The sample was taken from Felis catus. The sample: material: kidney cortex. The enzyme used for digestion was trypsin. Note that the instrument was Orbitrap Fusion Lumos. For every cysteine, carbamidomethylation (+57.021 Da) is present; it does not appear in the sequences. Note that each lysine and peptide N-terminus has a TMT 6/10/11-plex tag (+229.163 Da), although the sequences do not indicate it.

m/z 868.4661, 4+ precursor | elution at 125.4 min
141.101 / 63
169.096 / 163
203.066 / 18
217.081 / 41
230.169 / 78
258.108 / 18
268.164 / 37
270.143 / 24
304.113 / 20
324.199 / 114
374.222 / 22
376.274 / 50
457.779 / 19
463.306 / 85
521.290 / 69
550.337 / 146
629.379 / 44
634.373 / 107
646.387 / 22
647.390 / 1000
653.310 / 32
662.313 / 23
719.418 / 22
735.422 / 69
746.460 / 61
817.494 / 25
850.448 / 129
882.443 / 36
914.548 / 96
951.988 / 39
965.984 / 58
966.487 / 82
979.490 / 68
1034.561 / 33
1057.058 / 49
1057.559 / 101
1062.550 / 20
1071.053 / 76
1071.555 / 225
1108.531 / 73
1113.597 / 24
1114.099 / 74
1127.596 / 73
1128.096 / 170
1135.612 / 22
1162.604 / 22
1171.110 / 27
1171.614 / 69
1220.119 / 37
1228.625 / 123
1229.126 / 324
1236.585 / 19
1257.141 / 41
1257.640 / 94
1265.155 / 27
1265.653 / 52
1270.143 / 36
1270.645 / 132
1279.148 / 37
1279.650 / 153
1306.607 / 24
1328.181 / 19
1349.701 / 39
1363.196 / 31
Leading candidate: GSFITDEEQSVSPRPAPLLSDTPAVPSSK, probability 0.99
Modifications: only the fixed ones
Elemental formula: C147[13C]8H250N36[15N]2O51
Matched intensity: 78%
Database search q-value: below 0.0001
Precursor neutral mass: 3469.835 Da
Annotation: int PA-CO at 141.101, int PA at 169.096, int SD at 203.066, int TD at 217.081, cleaved tag at 230.169, int EQ at 258.108, int PAV at 268.164, int TPA at 270.143, int SDT at 304.113, y4^2+ at 324.199, b2 at 374.222, y1 at 376.274, y7^2+ at 457.779, y2 at 463.306, b3 at 521.290, y3 at 550.337, y4-H2O at 629.379, b4 at 634.373, y4 at 647.390, b5 at 735.422, y5 at 746.460, y6 at 817.494, b6 at 850.448, y7 at 914.548, b16^2+ at 965.984, b16^2+ M+1 at 966.487, b7 at 979.490, b18-NH3^2+ at 1062.550, b18^2+ at 1071.053, b8 at 1108.531, y9-NH3 at 1113.597, b19^2+ at 1127.596, b19^2+ M+1 at 1128.096, b20-NH3^2+ at 1162.604, b20^2+ at 1171.110, b20^2+ M+1 at 1171.614, b21-NH3^2+ at 1220.119, b21^2+ at 1228.625, b21^2+ M+1 at 1229.126, b9 at 1236.585, b22-H2O^2+ at 1270.143, b22-NH3^2+ at 1270.645, b22^2+ at 1279.148, b24^2+ at 1363.196